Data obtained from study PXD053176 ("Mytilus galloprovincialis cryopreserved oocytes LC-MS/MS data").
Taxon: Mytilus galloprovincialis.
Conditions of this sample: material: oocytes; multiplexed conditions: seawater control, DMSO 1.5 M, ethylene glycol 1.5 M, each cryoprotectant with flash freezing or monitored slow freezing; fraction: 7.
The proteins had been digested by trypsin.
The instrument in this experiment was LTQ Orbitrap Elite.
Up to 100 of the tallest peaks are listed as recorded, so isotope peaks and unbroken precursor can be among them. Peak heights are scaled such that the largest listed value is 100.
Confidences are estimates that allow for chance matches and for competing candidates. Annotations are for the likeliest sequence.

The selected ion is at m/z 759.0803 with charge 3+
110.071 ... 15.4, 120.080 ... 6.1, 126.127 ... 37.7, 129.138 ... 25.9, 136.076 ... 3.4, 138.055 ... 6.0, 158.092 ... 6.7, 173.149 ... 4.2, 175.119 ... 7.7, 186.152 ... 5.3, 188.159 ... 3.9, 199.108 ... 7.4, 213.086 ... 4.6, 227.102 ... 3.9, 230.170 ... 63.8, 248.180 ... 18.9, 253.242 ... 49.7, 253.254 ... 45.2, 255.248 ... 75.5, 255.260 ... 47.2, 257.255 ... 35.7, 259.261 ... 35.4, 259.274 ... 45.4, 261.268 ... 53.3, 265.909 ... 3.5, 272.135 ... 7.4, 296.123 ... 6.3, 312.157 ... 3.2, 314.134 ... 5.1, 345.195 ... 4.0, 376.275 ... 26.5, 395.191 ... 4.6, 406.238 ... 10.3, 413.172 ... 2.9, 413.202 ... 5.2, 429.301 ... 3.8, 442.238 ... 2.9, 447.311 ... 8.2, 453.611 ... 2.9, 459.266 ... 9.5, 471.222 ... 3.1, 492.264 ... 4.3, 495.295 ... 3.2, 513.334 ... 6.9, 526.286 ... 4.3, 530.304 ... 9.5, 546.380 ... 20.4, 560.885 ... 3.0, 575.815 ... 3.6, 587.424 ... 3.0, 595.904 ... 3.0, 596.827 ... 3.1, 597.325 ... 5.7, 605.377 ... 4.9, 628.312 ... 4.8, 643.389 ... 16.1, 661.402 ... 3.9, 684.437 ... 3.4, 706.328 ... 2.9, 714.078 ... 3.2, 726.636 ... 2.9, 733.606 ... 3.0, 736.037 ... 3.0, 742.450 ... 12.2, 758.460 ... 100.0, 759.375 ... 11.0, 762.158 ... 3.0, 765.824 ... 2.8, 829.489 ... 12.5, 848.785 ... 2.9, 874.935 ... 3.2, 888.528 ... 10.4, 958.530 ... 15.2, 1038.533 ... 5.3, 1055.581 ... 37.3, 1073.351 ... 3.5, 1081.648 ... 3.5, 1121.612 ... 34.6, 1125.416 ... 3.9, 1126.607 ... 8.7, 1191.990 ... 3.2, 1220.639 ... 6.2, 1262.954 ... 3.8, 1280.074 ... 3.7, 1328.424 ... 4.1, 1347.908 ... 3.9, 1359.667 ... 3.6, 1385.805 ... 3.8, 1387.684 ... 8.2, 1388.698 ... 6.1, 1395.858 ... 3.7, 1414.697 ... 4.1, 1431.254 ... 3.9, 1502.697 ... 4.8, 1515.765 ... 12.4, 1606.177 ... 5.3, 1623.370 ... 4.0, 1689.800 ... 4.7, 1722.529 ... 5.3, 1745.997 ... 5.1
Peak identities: 175.119 (y1 +R), 459.266 (y5), 530.304 (y6 +A), 643.389 (y7 +L), 742.450 (y8 +V), 829.489 (y9 +S), 958.530 (y10 +E), 1055.581 (y11 +P), 1126.607 (y12 +A), 1387.684 (y14 +TC[Carbamidomethyl]), 1502.697 (y15 +D), 587.424 (b1 +[TMT6plex]-K[TMT6plex]), 888.528 (b3 +WD), 495.295 (b4^2 +T), 1220.639 (b6 +C[Carbamidomethyl]A), 158.092 (y1-NH3), 272.135 (y3-NH3), 442.238 (y5-NH3), 406.238 (y9-H2O^2), 1515.765 (b9-H2O), 230.170 (intact tag), 126.127 (reporter ion), 129.138 (reporter ion), 1388.698 (y14 M+1)
Candidate sequences: {"[TMT6plex]-K[TMT6plex]WDTC[Carbamidomethyl]APESVLAAVGGR": "firm"}
Chemical formula: C94[13C]8H165N25[15N]2O29S; Calculated mass: 2274.2196 Da; Precursor mass error: -0.2 ppm; Bonds covered: 13 of 16; Protein: 3'(2'),5'-bisphosphate nucleotidase 1 (MGAL_10B044150, A0A8B6HIA5); Position in protein: 134-150; Protein's organism: Mytilus galloprovincialis; Residues whose order the peaks leave open: A13-G16